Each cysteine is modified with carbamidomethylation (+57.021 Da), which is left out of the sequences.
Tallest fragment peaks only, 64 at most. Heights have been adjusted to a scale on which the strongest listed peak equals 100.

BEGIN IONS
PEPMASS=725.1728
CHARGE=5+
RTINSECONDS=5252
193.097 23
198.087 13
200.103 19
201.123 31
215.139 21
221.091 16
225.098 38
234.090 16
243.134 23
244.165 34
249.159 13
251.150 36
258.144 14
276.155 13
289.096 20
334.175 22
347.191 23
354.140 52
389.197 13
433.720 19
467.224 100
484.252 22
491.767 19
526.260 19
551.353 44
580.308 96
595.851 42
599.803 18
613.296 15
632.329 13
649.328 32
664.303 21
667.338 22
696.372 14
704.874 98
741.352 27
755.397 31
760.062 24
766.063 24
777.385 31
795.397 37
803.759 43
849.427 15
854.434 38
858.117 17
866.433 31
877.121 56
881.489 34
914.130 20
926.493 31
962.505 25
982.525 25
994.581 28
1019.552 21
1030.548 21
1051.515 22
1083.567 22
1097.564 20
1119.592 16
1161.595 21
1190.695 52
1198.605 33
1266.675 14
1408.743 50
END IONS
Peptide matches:
- SHELISQAQGYLEEGKTQITPLTDKIQEHAEK	confident, 99%
Formula: C157H253N43O55
Intensity explained: 62%
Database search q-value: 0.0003
Organism: Salmo salar
Fragment annotation:
* 276.155 = y2
* 347.191 = y3
* 484.252 = y4
* 613.296 = y5
* 741.352 = y6
* 854.434 = y7
* 982.525 = y8
* 491.767 = y8^2+
* 1097.564 = y9
* 1198.605 = y10
* 599.803 = y10^2+
* 1408.743 = y12
* 704.874 = y12^2+
* 755.397 = y13^2+
* 926.493 = y16^2+
* 1083.567 = y19^2+
* 225.098 = b2
* 354.140 = b3
* 467.224 = b4
* 580.308 = b5
* 667.338 = b6
* 334.175 = b6^2+
* 795.397 = b7
* 866.433 = b8
* 433.720 = b8^2+
* 1051.515 = b10
* 526.260 = b10^2+
* 258.144 = y2-H2O
* 649.328 = b6-H2O
* 777.385 = b7-H2O
* 389.197 = b7-H2O^2+
* 193.097 = internal-GY-CO
* 200.103 = internal-QA
* 201.123 = internal-IS
* 215.139 = internal-IT
* 221.091 = internal-GY
* 243.134 = internal-EL

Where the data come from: The biological material was derived from Salmo salar. Sample conditions: material: blood plasma. The peptides result from digestion with trypsin. For these measurements the instrument was Q Exactive.